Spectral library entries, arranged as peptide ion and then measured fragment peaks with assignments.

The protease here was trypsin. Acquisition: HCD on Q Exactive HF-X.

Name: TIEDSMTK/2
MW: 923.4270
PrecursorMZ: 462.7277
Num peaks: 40
101.073 8
102.057 6 immonium E
104.054 4 immonium M
120.082 21
127.088 9
129.104 18 y(1)-H2O
130.088 6 y(1)-NH3
136.077 10
143.119 5
147.115 9 y(1)
155.083 8
173.094 8
175.121 12
185.167 6
187.146 100 a(2)
201.090 8
215.142 13 b(2)
226.121 5
248.164 10 y(2)
259.144 5
276.170 6
332.114 4 internal EDS
347.208 15
458.238 4
466.240 11 y(4)
476.252 27
530.264 8
581.266 8 y(5)
583.291 5
587.285 5
601.301 38
605.296 29
650.300 5
676.334 43
692.301 11 y(6)-H2O
710.311 48 y(6)
714.387 14
770.425 12
785.422 3
823.398 4 y(7)
Conf.: 0.99

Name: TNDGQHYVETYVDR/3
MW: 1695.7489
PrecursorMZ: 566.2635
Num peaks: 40
110.073 49 immonium H
120.083 31
129.068 24
129.104 44
136.078 57 immonium Y
147.115 23
171.078 14
173.131 41
175.121 100 y(1)
199.074 14 b(2)-NH3
201.126 20
216.101 31 b(2)
260.201 15
261.162 17
289.136 35
290.149 16 y(2)
305.164 15
389.218 37 y(3)
452.274 14
518.249 14
549.294 33
552.288 42 y(4)
591.291 27 y(9)++
601.254 13
620.793 15
621.297 18
653.337 48 y(5)
662.357 25
683.830 24 y(11)++
712.376 16
713.382 18
741.346 42 y(12)++
764.372 13 y(6)-H2O
775.449 17
782.378 56 y(6)
789.855 15 y(13)-NH3++
798.365 21 y(13)++
881.448 45 y(7)
930.460 18
1044.509 36 y(8)
Conf.: 0.99